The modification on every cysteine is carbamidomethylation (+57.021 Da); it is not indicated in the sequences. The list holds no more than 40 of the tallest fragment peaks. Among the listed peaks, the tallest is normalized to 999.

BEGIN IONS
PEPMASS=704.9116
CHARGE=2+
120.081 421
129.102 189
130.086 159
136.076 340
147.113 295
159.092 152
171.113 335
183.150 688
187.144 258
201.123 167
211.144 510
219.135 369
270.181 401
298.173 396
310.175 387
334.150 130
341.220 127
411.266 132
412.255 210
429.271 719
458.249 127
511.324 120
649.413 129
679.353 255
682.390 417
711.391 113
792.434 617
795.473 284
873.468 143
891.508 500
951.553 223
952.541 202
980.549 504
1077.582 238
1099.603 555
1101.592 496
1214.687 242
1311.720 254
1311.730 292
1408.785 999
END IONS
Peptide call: VAVLGAGGGIGQPLSL 90%
PTMs: none; Mass error: +0.1 ppm; Intensity explained: 26%; Bond coverage: 7 of 15; From protein: Malate dehydrogenase (LOC113495992, A0A7E5VRR1); Residues: 31-46; Organism: Trichoplusia ni; Neutral mass: 1407.809 Da; Specificity: one end was not made by the enzyme; Stretches of unproven order: V1-A2, L4-A6, G11-Q12, P13-L14, S15-L16
Annotation:
- 429.27: y(4)
- 980.55: b(12)
- 682.39: b(9)
- 270.18: b(3)
- 219.14: y(2)
- 171.11: b(2)
- 795.47: b(10)
- 201.12: y(2)-H2O
- 341.22: AVLG internal
- 511.32: b(6)

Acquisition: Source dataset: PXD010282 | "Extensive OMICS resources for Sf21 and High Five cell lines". The study covers Spodoptera frugiperda and Trichoplusia ni. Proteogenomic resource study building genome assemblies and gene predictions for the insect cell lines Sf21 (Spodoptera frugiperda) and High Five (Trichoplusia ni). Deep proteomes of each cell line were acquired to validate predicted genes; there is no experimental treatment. Conditions of this sample: strain: High Five; material: cells; extract: tryptic peptides, high pH reversed-phase prefractionated; method: MaxQuant Andromeda peak list, HCD FTMS. For digestion, trypsin was used. Fragment m/z values are singly charged equivalents where a charge could be assigned, and as recorded otherwise.